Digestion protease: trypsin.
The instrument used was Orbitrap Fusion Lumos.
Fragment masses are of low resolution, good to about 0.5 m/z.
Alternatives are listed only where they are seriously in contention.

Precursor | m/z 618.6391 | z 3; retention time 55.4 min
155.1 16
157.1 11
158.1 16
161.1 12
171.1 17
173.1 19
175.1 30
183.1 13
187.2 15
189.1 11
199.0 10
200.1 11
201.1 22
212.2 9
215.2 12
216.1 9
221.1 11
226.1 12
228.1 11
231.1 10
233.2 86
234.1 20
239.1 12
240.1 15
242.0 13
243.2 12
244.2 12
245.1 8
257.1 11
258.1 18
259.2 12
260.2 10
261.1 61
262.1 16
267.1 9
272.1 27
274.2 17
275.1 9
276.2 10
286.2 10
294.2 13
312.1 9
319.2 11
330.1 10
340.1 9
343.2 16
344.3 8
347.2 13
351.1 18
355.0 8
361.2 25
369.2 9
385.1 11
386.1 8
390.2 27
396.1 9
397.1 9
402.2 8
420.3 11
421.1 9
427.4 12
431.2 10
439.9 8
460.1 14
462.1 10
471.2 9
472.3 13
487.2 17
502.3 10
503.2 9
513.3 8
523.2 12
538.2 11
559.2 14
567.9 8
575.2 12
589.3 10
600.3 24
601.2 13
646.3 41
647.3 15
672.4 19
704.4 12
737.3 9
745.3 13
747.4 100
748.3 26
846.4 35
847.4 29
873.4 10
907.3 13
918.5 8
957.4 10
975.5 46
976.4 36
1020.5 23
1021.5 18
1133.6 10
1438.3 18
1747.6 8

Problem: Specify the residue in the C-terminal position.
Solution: K (lysine).

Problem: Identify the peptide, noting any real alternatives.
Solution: ATSTSGDTLFQKHEGFK
Probability correct: 0.99
Close rivals: none

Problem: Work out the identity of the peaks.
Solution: y13++ = 747.4, b4 or b8++ = 361.2, y5-NH3 = 600.3, y8 = 1020.5, b2 = 173.1, y3 = 351.1, y8 isotope = 1021.5, b6-H2O = 487.2, b2-H2O = 155.1, b4-H2O = 343.2, b3-H2O = 242.0, y6 = 745.3, y2 = 294.2, y7 = 873.4, y2-H2O = 276.2, y9 = 1133.6

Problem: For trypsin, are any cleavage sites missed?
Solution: Missed cleavages: 1; C-terminal to K12.

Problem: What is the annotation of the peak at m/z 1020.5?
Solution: m/z 1020.5: y8, the last 8 residues (FQKHEGFK), charge 1+.

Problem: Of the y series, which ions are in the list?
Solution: y2, y3, y6, y7, y8, y9 and y13.

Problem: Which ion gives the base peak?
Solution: The ion at m/z 747.4 is y13++, corresponding to the last 13 residues (SGDTLFQKHEGFK), charge 2+.